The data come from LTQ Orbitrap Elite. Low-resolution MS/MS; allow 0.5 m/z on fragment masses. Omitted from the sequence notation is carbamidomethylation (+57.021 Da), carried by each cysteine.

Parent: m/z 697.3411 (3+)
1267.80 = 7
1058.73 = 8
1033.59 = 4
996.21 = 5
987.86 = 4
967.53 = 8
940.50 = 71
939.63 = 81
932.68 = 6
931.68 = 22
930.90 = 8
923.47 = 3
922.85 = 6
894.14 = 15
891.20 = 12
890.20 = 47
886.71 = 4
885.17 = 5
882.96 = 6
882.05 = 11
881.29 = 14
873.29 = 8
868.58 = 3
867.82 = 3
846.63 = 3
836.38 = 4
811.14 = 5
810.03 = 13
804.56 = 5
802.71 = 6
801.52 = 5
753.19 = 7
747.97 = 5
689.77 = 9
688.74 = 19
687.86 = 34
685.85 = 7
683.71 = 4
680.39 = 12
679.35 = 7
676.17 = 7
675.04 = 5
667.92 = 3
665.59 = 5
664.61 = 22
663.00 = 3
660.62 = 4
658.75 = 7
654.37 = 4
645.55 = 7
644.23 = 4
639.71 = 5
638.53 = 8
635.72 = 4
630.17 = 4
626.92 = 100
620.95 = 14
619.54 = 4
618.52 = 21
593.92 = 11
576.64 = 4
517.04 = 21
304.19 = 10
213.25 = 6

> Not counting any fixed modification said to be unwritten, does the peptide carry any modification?
The answer is no.

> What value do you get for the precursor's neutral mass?
It is 2089.001 Da, since (m/z − 1.00728) × 3 gives that value.

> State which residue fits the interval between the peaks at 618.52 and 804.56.
The separation is 186.04, consistent with tryptophan (W) at residue mass 186.08.

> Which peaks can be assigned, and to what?
ion	m/z
y2+ +ER	304.19
y5+ +GKE	618.52
y6+ +W	804.56
y8++ +NN	517.04
y10++ +QD	638.53
y12++ +TK	753.19
y13++ +N	810.03
y14++ +C	890.20
y14+++	593.92
y15++ +V	939.63
y15+++	626.92
y16++ +I	996.21
y16+++	664.61
b2+ +VI	213.25
b9+	1058.73
b11++ +NN	644.23
b15++	894.14
y14-H2O++	881.29
y15-H2O+++	620.95
y15-H2O++ or y15-NH3++	930.90
y5+ isotope	619.54

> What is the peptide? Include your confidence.
VIVCNTKQDNNWGKEER
Confidence: 0.99

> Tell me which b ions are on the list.
b2, b9, b11 and b15.